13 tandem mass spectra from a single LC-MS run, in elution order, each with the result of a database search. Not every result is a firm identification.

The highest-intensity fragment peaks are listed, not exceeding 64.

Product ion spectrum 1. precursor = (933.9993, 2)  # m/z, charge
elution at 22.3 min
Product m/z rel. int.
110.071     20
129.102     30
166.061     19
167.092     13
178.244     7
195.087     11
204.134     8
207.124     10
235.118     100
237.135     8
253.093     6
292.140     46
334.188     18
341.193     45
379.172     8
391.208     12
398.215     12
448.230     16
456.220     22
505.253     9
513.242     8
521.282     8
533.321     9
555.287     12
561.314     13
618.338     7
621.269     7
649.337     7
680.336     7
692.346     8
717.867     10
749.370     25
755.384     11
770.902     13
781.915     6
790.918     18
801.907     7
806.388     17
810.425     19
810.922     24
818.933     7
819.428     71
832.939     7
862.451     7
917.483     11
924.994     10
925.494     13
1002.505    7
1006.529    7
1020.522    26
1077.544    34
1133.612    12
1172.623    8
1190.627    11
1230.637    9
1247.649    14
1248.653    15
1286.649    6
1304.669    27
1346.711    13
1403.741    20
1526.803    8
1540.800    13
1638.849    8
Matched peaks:
* 204.13 = y2 +GK
* 341.19 = y3 +H
* 456.22 = y4 +D
* 555.29 = y5 +V
* 692.35 = y6 +H
* 749.37 = y7 +G
* 862.45 = y8 +I
* 1020.52 = y10 +GT
* 1133.61 = y11 +I
* 1247.65 = y12 +N
* 1346.71 = y13 +V
* 1540.80 = y14 +H[Carbamidomethyl]
* 770.90 = y14(2+)
* 819.43 = y15(2+) +P
* 521.28 = b4
* 1526.80 = b14
* 129.10 = y1-H2O
* 1002.51 = y10-H2O
* 810.43 = y15-H2O(2+)
* 810.92 = y15-NH3(2+)
* 924.99 = precursor-H2O(2+)
* 925.49 = precursor-NH3(2+)
* 167.09 = internal GH-CO
* 195.09 = internal GH
* 237.14 = internal HV
* 253.09 = internal DH
* 292.14 = internal PH[Carbamidomethyl]
* 391.21 = internal PH[Carbamidomethyl]V
* 505.25 = internal PH[Carbamidomethyl]VN
* 618.34 = internal PH[Carbamidomethyl]VNI
* 110.07 = immonium H
* 1248.65 = y12+i
Peptide call: TKPH[Carbamidomethyl]VNIGTIGHVDHGK
How sure: moderate, 75%
Also possible: none of these - very low, 25%
Measured neutral mass: 1865.984 Da

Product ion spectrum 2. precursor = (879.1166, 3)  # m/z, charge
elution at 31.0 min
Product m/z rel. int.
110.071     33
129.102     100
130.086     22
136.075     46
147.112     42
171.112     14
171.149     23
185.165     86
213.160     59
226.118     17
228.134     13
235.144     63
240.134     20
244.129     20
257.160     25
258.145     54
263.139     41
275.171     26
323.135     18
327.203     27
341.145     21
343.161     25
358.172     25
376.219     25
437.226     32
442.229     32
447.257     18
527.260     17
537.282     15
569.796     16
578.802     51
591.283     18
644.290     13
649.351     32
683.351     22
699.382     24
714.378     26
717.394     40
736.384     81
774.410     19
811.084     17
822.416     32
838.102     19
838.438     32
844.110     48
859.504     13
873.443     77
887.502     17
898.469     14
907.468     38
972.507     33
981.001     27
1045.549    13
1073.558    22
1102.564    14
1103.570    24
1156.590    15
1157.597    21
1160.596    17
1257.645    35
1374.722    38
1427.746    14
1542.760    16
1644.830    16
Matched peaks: none
Peptide call: no peptide assigned
Measured neutral mass: 2634.328 Da

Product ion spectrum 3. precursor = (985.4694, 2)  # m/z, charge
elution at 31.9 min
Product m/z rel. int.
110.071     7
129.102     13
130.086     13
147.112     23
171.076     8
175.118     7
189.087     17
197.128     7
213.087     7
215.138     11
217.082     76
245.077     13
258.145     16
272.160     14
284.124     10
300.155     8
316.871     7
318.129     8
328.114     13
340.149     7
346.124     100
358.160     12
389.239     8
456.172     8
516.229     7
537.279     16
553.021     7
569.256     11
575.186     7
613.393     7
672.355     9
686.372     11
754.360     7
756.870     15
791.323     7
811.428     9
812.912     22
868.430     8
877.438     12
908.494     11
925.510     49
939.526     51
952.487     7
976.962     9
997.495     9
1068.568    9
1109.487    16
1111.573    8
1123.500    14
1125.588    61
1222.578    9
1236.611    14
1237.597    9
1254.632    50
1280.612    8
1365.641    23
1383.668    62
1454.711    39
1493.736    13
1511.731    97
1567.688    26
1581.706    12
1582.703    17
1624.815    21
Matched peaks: none
Peptide call: not identified
Measured neutral mass: 1968.924 Da

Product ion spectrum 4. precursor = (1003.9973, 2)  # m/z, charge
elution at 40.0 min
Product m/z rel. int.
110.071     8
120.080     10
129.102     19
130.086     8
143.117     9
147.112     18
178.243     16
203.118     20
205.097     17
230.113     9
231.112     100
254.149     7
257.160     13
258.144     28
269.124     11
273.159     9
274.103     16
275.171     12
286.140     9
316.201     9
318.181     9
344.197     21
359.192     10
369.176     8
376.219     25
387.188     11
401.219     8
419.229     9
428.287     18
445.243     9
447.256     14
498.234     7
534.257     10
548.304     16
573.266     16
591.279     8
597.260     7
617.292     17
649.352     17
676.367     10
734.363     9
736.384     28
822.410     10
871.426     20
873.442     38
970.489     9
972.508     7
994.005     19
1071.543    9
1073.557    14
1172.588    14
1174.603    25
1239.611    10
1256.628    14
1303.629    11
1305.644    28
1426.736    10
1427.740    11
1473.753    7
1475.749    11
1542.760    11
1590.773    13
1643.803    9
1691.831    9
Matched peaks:
* 147.11 = y1 +K
* 275.17 = y2 +Q
* 376.22 = y3 +T
* 447.26 = y4 +A
* 548.30 = y5 +T
* 649.35 = y6 +T
* 736.38 = y7 +S
* 873.44 = y8 +H
* 972.51 = y9 +V
* 1073.56 = y10 +T
* 1174.60 = y11 +T
* 205.10 = b2 +FG
* 318.18 = b3 +I
* 419.23 = b4 +T
* 573.27 = b6 +D[Dehydrated]G
* 129.10 = y1-H2O
* 130.09 = y1-NH3
* 257.16 = y2-H2O
* 258.14 = y2-NH3
* 359.19 = y3-NH3
* 1303.63 = y12-H2O
* 1427.74 = y14-CH4SO
* 401.22 = b4-H2O
* 498.23 = b5-H2O
* 369.18 = internal GITD[Dehydrated]
* 110.07 = immonium H
* 120.08 = immonium F
Peptide call: FGITD[Dehydrated]GLM[Oxidation]TTVHSTTATQK
How sure: low, 50%
Also possible: FGITDGLM[Oxidation]T[Dehydrated]TVHSTTATQK - very low, 25%; none of these - very low, 25%
Measured neutral mass: 2005.980 Da

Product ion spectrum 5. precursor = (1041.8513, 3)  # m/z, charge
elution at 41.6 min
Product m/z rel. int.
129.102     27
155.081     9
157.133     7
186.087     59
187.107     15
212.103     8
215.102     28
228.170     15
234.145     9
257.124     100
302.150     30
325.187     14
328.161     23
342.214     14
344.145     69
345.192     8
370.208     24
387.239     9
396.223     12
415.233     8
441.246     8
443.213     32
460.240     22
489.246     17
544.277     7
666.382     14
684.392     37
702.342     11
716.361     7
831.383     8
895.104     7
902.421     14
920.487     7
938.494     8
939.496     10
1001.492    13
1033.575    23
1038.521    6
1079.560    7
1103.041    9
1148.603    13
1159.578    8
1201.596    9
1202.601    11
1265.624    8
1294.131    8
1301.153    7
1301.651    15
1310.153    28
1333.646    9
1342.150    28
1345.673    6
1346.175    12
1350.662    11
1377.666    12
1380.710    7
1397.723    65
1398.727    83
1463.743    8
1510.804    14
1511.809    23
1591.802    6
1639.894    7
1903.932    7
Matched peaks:
* 234.15 = y2 +SK
* 920.49 = y7
* 1033.58 = y8 +I
* 1148.60 = y9 +D
* 1350.66 = y11 +SD
* 1463.74 = y12 +L
* 1591.80 = y13 +Q
* 1342.15 = y23(2+)
* 1377.67 = y24(2+) +A
* 186.09 = b2 +AN
* 257.12 = b3 +A
* 370.21 = b4 +I
* 441.25 = b5 +A
* 129.10 = y1-H2O
* 489.25 = y4-H2O
* 1333.65 = y11-NH3
* 1310.15 = y23-CH4SO(2+)
* 1345.67 = y24-CH4SO(2+)
* 342.21 = a4
* 302.15 = internal PGF
* 344.15 = internal DDI
* 415.23 = internal PGFI
* 544.28 = internal PGFIE
* 1346.18 = y24-CH4SO(2+)+i
Peptide call: ANAIAPGFIETAM[Oxidation]TQQLSDDIRKEW[Oxidation]ASK
How sure: very low, 20%
Also possible: ANAIAP[Oxidation]GFIETAMTQQLSDDIRKEW[Oxidation]ASK - very low, 15%; none of these - moderate, 65%
Measured neutral mass: 3122.532 Da

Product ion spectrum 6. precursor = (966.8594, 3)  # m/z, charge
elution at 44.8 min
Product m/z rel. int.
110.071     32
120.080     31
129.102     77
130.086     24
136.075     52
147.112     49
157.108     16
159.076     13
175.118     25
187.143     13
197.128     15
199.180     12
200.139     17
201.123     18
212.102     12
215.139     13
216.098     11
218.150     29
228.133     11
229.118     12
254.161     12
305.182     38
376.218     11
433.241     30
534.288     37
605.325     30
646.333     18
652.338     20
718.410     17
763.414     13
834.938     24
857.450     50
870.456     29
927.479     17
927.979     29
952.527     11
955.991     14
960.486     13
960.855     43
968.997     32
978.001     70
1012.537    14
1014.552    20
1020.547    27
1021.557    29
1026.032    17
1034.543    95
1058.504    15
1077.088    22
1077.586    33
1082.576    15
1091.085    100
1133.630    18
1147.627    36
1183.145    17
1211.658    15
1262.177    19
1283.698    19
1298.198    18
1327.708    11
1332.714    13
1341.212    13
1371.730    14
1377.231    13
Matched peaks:
* 147.11 = y1 +K
* 218.15 = y2 +A
* 305.18 = y3 +S
* 376.22 = y4 +A
* 433.24 = y5 +G
* 534.29 = y6 +T
* 605.33 = y7 +A
* 718.41 = y8 +I
* 1021.56 = y20(2+)
* 1371.73 = y26(2+)
* 254.16 = b2 +RP
* 857.45 = b7
* 763.41 = b13(2+)
* 834.94 = b14(2+) +E[Methyl]
* 870.46 = b15(2+) +A
* 927.48 = b16(2+) +N
* 978.00 = b17(2+) +T
* 1034.54 = b18(2+) +L
* 1091.09 = b19(2+) +I
* 1147.63 = b20(2+) +I
* 1183.15 = b21(2+) +A
* 1262.18 = b23(2+) +TG
* 1341.21 = b25(2+) +AS
* 129.10 = y1-H2O
* 130.09 = y1-NH3
* 200.14 = y2-H2O
* 201.12 = y2-NH3
* 969.00 = b17-H2O(2+)
* 1026.03 = b18-NH3(2+)
* 1082.58 = b19-NH3(2+)
* 960.86 = precursor-H2O(3+)
* 159.08 = internal TG
* 187.14 = internal TL-CO
* 197.13 = internal TL-H2O
* 215.14 = internal TL
* 216.10 = internal NT
* 229.12 = internal VE
* 120.08 = immonium F
* 927.98 = b16(2+)+i
Peptide call: RPFIVEDERGNVIE[Methyl]ANTLIIATGASAK
How sure: high, 85%
Also possible: RPFIVEDE[Methyl]RGNVIEANTLIIATGASAK - very low, 5%
Precursor error: -1.6 ppm | Intensity explained: 71% | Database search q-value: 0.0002 | Measured neutral mass: 2897.556 Da

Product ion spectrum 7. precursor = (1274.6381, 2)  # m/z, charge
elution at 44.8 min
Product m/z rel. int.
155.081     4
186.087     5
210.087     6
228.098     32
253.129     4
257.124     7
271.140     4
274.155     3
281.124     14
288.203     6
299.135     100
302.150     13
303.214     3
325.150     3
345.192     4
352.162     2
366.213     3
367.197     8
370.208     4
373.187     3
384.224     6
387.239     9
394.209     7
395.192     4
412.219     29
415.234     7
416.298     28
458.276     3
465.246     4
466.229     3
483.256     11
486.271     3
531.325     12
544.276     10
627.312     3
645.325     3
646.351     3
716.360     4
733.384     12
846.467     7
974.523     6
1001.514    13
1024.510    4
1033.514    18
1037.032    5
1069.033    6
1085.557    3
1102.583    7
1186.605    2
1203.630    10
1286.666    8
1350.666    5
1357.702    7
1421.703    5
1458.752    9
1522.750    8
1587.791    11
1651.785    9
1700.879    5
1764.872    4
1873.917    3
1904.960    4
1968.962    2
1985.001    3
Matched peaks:
* 303.21 = y2 +RK
* 416.30 = y3 +I
* 531.33 = y4 +D
* 646.35 = y5 +D
* 733.38 = y6 +S
* 846.47 = y7 +L
* 974.52 = y8 +Q
* 1102.58 = y9 +Q
* 1203.63 = y10 +T
* 1350.67 = y11 +M[Oxidation]
* 1421.70 = y12 +A
* 1522.75 = y13 +T
* 1651.79 = y14 +E
* 1764.87 = y15 +I
* 1968.96 = y17 +GF
* 1033.51 = y18(2+) +P
* 1069.03 = y19(2+) +A
* 228.10 = b2 +[Acetyl]-AN
* 299.14 = b3 +A
* 412.22 = b4 +I
* 483.26 = b5 +A
* 716.36 = y6-NH3
* 1085.56 = y9-NH3
* 1186.61 = y10-NH3
* 1286.67 = y11-CH4SO
* 1357.70 = y12-CH4SO
* 1458.75 = y13-CH4SO
* 1587.79 = y14-CH4SO
* 1700.88 = y15-CH4SO
* 1904.96 = y17-CH4SO
* 1001.51 = y18-CH4SO(2+)
* 1024.51 = y18-H2O(2+)
* 1037.03 = y19-CH4SO(2+)
* 210.09 = b2-H2O
* 281.12 = b3-H2O
* 394.21 = b4-H2O
* 395.19 = b4-NH3
* 465.25 = b5-H2O
* 466.23 = b5-NH3
* 271.14 = a3
* 384.22 = a4
* 155.08 = internal PG
* 186.09 = internal NA
* 257.12 = internal QQ
* 302.15 = internal PGF
* 370.21 = internal QQL
* 373.19 = internal APGF
* 415.23 = internal PGFI
* 544.28 = internal PGFIE
* 645.33 = internal PGFIET
Peptide call: [Acetyl]-ANAIAPGFIETAM[Oxidation]TQQLSDDIRK
How sure: moderate, 75%
Also possible: none of these - very low, 25%
Measured neutral mass: 2547.262 Da

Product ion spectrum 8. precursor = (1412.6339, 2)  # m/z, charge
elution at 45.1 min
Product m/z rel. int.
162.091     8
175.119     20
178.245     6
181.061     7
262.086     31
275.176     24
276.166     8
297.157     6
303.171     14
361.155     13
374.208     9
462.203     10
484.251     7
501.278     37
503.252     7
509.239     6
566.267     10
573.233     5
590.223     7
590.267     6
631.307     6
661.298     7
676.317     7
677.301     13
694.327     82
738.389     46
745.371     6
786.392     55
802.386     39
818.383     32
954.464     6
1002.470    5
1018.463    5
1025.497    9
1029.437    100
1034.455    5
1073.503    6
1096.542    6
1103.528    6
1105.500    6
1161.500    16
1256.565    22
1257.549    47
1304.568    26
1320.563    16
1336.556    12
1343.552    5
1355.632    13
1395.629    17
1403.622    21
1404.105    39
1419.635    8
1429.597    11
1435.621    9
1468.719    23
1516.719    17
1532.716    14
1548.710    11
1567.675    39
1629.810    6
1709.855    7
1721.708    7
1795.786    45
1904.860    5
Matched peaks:
* 175.12 = y1 +R
* 276.17 = y2 +T
* 501.28 = y4 +PQ
* 786.39 = y7 +GPM
* 1002.47 = y9 +TD
* 1073.50 = y10 +A
* 1304.57 = y12 +C[Carbamidomethyl]A
* 1516.72 = y14 +LV
* 1629.81 = y15 +I
* 1018.46 = y19(2+)
* 1355.63 = y26(2+)
* 262.09 = b2 +NM[Oxidation]
* 361.16 = b3 +V
* 462.20 = b4 +T
* 590.27 = b6 +GA
* 661.30 = b7 +A
* 484.25 = y4-NH3
* 297.16 = b3-CH4SO
* 573.23 = b6-NH3
Peptide call: NM[Oxidation]VTGAAQM[Dioxidation]DGAILVC[Carbamidomethyl]AATDGPMPQTR
How sure: high, 85%
Also possible: none of these - very low, 15%
Precursor error: -4.5 ppm | Intensity explained: 25% | Species: Prevotella intermedia | Measured neutral mass: 2823.253 Da

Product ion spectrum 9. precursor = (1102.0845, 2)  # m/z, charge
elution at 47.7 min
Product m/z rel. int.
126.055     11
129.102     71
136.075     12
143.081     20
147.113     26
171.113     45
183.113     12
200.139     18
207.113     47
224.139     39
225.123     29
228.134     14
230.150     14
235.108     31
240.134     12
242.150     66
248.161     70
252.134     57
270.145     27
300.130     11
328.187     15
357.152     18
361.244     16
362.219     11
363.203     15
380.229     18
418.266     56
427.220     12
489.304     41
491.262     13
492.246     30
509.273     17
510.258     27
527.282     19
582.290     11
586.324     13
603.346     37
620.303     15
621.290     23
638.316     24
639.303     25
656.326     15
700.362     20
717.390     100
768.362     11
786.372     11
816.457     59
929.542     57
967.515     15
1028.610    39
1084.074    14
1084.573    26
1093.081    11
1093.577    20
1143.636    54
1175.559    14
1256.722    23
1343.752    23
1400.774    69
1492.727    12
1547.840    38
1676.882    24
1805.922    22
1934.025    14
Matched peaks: none
Peptide call: unknown
Measured neutral mass: 2202.154 Da

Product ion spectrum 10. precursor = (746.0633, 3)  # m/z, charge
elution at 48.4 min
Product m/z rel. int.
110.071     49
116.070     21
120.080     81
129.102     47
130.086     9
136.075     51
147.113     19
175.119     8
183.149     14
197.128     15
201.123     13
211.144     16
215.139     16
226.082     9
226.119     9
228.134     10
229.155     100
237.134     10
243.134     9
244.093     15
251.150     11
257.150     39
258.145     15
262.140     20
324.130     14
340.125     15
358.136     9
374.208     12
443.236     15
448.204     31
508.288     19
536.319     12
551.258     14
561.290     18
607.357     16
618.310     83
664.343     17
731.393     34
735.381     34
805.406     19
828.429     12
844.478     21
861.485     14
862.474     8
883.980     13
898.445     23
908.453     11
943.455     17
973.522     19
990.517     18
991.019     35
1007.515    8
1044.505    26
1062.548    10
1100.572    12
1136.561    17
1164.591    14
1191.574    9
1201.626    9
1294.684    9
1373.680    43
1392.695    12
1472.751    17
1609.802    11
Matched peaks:
* 147.11 = y1 +K
* 262.14 = y2 +D
* 448.20 = y4 +GE
* 561.29 = y5 +L
* 618.31 = y6 +G
* 731.39 = y7 +L
* 844.48 = y8 +L
* 973.52 = y9 +E
* 1201.63 = y11 +EV
* 1373.68 = y13 +GD
* 1472.75 = y14 +V
* 1609.80 = y15 +H
* 805.41 = y15(2+)
* 990.52 = y19(2+)
* 257.15 = b2 +IE[Methyl]
* 1164.59 = b11
* 1392.70 = b13 +VE
* 129.10 = y1-H2O
* 130.09 = y1-NH3
* 229.16 = a2
* 215.14 = internal EL-CO
* 228.13 = internal GLG
* 237.13 = internal HV
* 243.13 = internal EL
* 251.15 = internal IH
* 258.15 = internal TGV
* 110.07 = immonium H
* 991.02 = y19(2+)+i
Peptide call: IE[Methyl]TGVIHVGDEVELLGLGEDK
How sure: high, 90%
Also possible: -
Precursor error: +2.1 ppm | Intensity explained: 54% | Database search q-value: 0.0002 | Species: Prevotella intermedia | Measured neutral mass: 2235.168 Da

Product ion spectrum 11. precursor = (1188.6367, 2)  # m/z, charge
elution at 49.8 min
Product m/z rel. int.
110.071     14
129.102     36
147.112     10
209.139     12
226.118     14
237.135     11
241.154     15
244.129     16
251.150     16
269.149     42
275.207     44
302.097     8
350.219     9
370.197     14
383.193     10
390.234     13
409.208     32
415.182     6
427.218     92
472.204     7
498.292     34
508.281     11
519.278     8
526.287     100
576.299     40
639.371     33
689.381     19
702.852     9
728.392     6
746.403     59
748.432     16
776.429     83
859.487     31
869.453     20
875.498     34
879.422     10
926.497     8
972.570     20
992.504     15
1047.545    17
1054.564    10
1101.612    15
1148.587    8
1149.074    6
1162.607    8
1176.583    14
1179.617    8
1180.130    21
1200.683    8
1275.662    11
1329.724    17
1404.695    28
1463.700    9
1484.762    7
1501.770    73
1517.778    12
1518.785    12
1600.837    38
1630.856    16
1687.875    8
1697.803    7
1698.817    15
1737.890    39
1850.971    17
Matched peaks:
* 147.11 = y1 +K
* 275.21 = y2 +K
* 390.23 = y3 +D
* 519.28 = y4 +E
* 576.30 = y5 +G
* 689.38 = y6 +L
* 746.40 = y7 +G
* 859.49 = y8 +L
* 972.57 = y9 +L
* 1101.61 = y10 +E
* 1200.68 = y11 +V
* 1329.72 = y12 +E
* 1501.77 = y14 +GD
* 1600.84 = y15 +V
* 1737.89 = y16 +H
* 869.45 = y16(2+)
* 1850.97 = y17 +I
* 1054.56 = y20(2+) +TGV
* 269.15 = b2 +[Delta:H(2)C(2)]-IE
* 370.20 = b3 +T
* 427.22 = b4 +G
* 526.29 = b5 +V
* 639.37 = b6 +I
* 776.43 = b7 +H
* 875.50 = b8 +V
* 1047.55 = b10 +GD
* 1176.58 = b11 +E
* 1275.66 = b12 +V
* 1404.70 = b13 +E
* 702.85 = b13(2+)
* 1517.78 = b14 +L
* 1630.86 = b15 +L
* 1687.88 = b16 +G
* 129.10 = y1-H2O
* 728.39 = y7-H2O
* 409.21 = b4-H2O
* 508.28 = b5-H2O
* 241.15 = a2
* 498.29 = a5
* 748.43 = a7
* 1148.59 = a11
* 1180.13 = precursor-NH3(2+)
* 209.14 = internal HV-CO
* 237.14 = internal HV
* 244.13 = internal DK
* 251.15 = internal IH
* 302.10 = internal GDE
* 350.22 = internal VIH
* 415.18 = internal LGED
* 110.07 = immonium H
* 1518.79 = b14+i
Peptide call: [Delta:H(2)C(2)]-IETGVIHVGDEVELLGLGEDKK
How sure: high, 85%
Also possible: none of these - very low, 15%
Precursor error: +0.2 ppm | Intensity explained: 91% | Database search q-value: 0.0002 | Species: Prevotella intermedia | Measured neutral mass: 2375.259 Da

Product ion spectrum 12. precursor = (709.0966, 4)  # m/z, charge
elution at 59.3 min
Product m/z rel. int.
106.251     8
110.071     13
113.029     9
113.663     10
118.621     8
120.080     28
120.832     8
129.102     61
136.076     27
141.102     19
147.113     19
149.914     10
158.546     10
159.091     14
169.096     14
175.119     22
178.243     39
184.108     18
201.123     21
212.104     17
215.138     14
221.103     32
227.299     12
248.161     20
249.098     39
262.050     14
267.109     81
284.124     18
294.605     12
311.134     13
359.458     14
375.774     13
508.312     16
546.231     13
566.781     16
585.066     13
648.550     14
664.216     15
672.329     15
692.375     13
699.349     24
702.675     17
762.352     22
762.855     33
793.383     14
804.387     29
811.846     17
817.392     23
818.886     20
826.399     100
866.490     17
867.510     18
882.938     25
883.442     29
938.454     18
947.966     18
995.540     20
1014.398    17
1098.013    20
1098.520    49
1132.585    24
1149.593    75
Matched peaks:
* 147.11 = y1 +K
* 248.16 = y2 +T
* 508.31 = y4 +FL
* 866.49 = y8
* 1132.59 = y10 +VE[Cation:K]
* 566.78 = y10(2+)
* 826.40 = y15(2+)
* 882.94 = y16(2+) +I
* 1098.01 = y19(2+) +WDE
* 212.10 = b2 +NP
* 129.10 = y1-H2O
* 817.39 = y15-H2O(2+)
* 938.45 = y17-H2O(2+)
* 184.11 = a2
* 284.12 = internal PAD
* 120.08 = immonium F
* 136.08 = immonium Y
* 159.09 = immonium W
* 883.44 = y16(2+)+i
* 1098.52 = y19(2+)+i
Peptide call: NPADLKWDEIGAEYVVESTGLFLTK + a potassium ion in place of a proton (+37.956 Da) (site open)
How sure: low, 40%
Also possible: none of these - low, 60%
Measured neutral mass: 2832.357 Da

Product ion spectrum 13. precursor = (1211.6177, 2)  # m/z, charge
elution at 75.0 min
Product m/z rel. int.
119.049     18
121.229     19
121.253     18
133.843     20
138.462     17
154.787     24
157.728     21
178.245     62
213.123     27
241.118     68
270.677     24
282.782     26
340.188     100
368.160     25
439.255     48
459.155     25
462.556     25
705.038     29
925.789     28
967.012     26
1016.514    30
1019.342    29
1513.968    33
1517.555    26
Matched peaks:
* 1016.51 = y8
* 241.12 = b2 +[Delta:H(2)C(2)]-DV
* 340.19 = b3 +V
* 439.26 = b4 +V
* 213.12 = a2
Peptide call: [Delta:H(2)C(2)]-DVVVVGINDLC[Carbamidomethyl]PVDYLAYMLK
How sure: low, 40%
Also possible: none of these - low, 60%
Measured neutral mass: 2421.221 Da

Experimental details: The sample comes from Prevotella intermedia ATCC 25611 = DSM 20706. The protease used was trypsin. Instrument used: Orbitrap Fusion Lumos.